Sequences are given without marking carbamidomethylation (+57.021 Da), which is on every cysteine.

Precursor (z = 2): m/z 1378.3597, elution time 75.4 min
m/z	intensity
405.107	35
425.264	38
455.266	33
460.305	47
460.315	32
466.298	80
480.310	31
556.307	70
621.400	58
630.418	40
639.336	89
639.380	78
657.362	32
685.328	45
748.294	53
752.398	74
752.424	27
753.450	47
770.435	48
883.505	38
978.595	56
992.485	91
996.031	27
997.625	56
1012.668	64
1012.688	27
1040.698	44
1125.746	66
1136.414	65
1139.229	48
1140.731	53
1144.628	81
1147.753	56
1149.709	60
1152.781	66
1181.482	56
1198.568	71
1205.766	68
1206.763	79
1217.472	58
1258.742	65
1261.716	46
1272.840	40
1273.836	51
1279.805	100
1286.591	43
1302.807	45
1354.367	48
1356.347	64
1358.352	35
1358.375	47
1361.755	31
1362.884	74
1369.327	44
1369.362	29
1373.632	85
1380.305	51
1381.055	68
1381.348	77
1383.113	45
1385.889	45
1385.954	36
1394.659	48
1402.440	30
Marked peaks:
- 460.315: y(4)
- 630.418: y(6) +GI
- 1012.688: y(9) +RIL
- 1272.840: y(11) +FI
- 657.362: b(6)
- 978.595: b(9)-H2O
- 1369.362: precursor-H2O(2+)
- 1273.836: y(11)+i
Match: TPILMTILINFLIFIRILGILLSK 0.90
Modifications: none
Molecular formula: C135H231N29O29S
Monoisotopic mass: 2754.7213 Da
Mass error: -6.0 ppm
Species: Homo sapiens
Observed mass: 2754.705 Da
Order taken from the database: T1-T6, I7-I13, F14-I15, R16-L18, G19-I20, L21-K24

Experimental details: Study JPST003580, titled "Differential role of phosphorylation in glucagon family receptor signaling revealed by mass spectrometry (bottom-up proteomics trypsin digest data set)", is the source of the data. Organism: Homo sapiens. Protease used: trypsin.